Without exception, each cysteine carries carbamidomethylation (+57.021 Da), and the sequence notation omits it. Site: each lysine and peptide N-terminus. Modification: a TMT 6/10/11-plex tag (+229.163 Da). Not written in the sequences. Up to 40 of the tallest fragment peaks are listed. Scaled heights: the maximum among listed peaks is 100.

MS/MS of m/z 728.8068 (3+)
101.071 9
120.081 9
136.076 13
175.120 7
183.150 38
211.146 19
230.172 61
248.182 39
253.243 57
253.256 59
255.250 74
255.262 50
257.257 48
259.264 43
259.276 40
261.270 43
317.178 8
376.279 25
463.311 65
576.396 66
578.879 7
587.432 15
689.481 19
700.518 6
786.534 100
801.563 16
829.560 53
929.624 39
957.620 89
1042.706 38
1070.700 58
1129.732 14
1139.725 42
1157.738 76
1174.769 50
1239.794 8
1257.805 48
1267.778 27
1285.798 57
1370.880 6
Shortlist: {"KLEQLSQIPIISK": 0.99}
Modified residues: only the fixed ones
Precursor error: +5.7 ppm
Explained intensity: 63%
Bonds covered: 12 of 12
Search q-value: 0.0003
Source protein: EF-hand domain-containing protein (MGAL_10B079680, A0A8B6CJY1)
Location: 105-117
Species: Mytilus galloprovincialis
Stretches of unproven order: none
Peak annotations: y5 786.534; b4 957.620; b6 1157.738; y3 576.396; y2 463.311; tag ion 230.172; b5 1070.700; b7 1285.798; b3 829.560; a7 1257.805; b6-H2O 1139.725; a4 929.624; a5 1042.706; internal IP-CO 183.150; b7-H2O 1267.778; y1 376.279; internal IP 211.146; y4 689.481; a3 801.563; b1 587.432; immonium Q 101.071; b2 700.518

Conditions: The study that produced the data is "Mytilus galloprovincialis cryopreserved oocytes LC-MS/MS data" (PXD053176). organism=Mytilus galloprovincialis. Sample details: material: oocytes; multiplexed conditions: seawater control, DMSO 1.5 M, ethylene glycol 1.5 M, each cryoprotectant with flash freezing or monitored slow freezing; fraction: 8. Protein digestion was performed with trypsin. Measured on LTQ Orbitrap Elite.